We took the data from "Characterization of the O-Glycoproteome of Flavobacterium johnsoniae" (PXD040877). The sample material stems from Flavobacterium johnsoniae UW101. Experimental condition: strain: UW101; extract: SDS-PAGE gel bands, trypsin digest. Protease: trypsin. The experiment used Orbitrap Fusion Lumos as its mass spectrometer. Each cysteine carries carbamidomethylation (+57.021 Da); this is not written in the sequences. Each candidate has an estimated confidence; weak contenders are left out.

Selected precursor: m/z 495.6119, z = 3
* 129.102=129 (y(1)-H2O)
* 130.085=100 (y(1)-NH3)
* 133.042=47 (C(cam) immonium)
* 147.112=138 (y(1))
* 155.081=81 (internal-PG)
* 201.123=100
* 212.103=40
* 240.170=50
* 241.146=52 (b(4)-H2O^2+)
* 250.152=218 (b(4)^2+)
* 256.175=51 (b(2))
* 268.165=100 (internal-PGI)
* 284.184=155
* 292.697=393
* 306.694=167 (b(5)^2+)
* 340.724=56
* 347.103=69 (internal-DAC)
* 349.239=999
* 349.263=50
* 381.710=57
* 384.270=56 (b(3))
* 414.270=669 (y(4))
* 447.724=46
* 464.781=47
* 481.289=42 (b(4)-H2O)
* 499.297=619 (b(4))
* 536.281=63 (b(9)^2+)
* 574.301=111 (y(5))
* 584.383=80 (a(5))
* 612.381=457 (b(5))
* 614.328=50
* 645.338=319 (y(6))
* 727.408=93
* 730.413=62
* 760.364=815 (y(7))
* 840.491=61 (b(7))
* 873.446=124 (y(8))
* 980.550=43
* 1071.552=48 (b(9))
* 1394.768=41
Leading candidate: VRKDIIDACPGIK (99%)
Mods: only the fixed ones
Theoretical neutral mass: 1483.8181 Da
Precursor error: -2.8 ppm
Share of listed intensity explained: 67%
Bonds covered: 9 of 12
From protein: D-isomer specific 2-hydroxyacid dehydrogenase, NAD-binding (Fjoh_2461, A5FH27)
Position in protein: 54-66
Organism: Flavobacterium johnsoniae